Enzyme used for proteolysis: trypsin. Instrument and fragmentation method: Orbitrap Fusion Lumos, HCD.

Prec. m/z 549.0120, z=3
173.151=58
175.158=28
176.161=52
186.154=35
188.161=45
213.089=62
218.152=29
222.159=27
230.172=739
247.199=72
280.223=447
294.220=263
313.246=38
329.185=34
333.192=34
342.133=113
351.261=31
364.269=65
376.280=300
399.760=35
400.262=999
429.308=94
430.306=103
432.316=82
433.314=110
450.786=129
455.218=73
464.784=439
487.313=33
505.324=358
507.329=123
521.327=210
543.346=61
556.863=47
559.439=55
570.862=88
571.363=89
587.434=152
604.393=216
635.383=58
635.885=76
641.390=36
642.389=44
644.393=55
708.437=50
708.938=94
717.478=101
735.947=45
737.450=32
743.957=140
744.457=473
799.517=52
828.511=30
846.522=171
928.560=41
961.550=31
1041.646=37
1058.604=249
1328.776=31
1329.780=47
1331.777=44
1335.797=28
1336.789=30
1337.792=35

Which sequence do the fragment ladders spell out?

Neutral precursor mass: 1644.014 Da, from m/z 549.0120 at charge 3+.

y ladder as read from the C-terminus, with water plus a proton (19.018) as the base:
y1 376.280: +357.262 = K(+229.16)
y2 505.324: +129.044 = E
y3 604.393: +99.069 = V
y4 717.478: +113.085 = L/I
y5 846.522: +129.044 = E
y6 961.550: +115.028 = D
y7 1058.604: +97.054 = P
The last y ion falls 586.42 short of MH+, which corresponds to K(+229.16) with the terminal +229.16

b ladder from the N-terminus, baseline proton = 1.007:
b1 587.434: +586.427 = K(+229.16) with the terminal +229.16
b3 799.517: +212.083 = a gap that may be D + P (this step gives no order)
b4 928.560: +129.043 = E
b5 1041.646: +113.086 = L/I
Taking water and the last b ion from MH+ leaves 585.36 = a gap of unknown composition

Peptide matched to the spectrum: (+229.16)-K(+229.16)PDELVEK(+229.16), computed mass 1644.007 Da. The steps do not tell L from I, so the letters chosen there are not shown by the ladders.

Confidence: 99%
Assignments: 376.28 [y(1) +K(+229.16)], 505.32 [y(2) +E], 604.39 [y(3) +V], 717.48 [y(4) +L], 846.52 [y(5) +E], 961.55 [y(6) +D], 1058.60 [y(7) +P], 587.43 [b(1) +(+229.16)-K(+229.16)], 294.22 [b(1)^2+], 799.52 [b(3) +PD], 400.26 [b(3)^2+], 928.56 [b(4) +E], 464.78 [b(4)^2+], 1041.65 [b(5) +L], 521.33 [b(5)^2+], 570.86 [b(6)^2+ +V], 635.38 [b(7)^2+ +E], 487.31 [y(2)-18], 828.51 [y(5)-18], 559.44 [a(1)], 213.09 [int. PD], 342.13 [int. PDE], 455.22 [int. PDEL], 230.17 [cleaved tag], 571.36 [b(6)^2+ isotope], 635.89 [b(7)^2+ isotope]